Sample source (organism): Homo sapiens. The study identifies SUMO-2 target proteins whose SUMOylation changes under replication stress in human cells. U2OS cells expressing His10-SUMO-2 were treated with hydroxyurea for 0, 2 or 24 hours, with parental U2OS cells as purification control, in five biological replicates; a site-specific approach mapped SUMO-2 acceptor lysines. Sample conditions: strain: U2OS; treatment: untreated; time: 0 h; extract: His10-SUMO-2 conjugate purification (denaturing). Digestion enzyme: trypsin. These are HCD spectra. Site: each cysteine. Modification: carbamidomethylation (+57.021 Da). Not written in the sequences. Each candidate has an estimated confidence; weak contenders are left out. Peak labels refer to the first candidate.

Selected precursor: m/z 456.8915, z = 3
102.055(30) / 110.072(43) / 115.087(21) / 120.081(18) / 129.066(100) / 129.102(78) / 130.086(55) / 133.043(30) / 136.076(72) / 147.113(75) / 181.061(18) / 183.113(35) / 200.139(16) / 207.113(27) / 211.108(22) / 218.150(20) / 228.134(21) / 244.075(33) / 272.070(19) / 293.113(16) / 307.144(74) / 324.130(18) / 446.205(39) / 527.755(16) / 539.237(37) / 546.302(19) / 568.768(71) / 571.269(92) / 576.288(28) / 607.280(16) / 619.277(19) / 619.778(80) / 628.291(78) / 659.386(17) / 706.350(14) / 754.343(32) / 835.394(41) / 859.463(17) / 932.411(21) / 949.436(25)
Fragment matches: 102.055: imm E; 129.102: y1-H2O; 130.086: y1-NH3; 133.043: imm C(cam); 136.076: imm Y; 147.113: y1; 200.139: a2; 211.108: b2-NH3; 228.134: b2; 293.113: int YE; 307.144: y2; 527.755: y8 2+; 571.269: y9 2+; 619.778: y10-NH3 2+; 628.291: y10 2+
Interpretation: LNSADRLYECK
P(correct): 99%
Other contenders: none
PTMs: only the fixed ones | Monoisotopic mass: 1367.6503 Da | Precursor mass error: +1.7 ppm | Explained intensity: 50% | Cleavages seen: 5 of 10 | Protein: Zinc finger protein 82 homolog (ZFP82, Q8N141) | Residues: 303-313 | Measured neutral mass: 1367.653 Da | Order taken from the database: A4-E9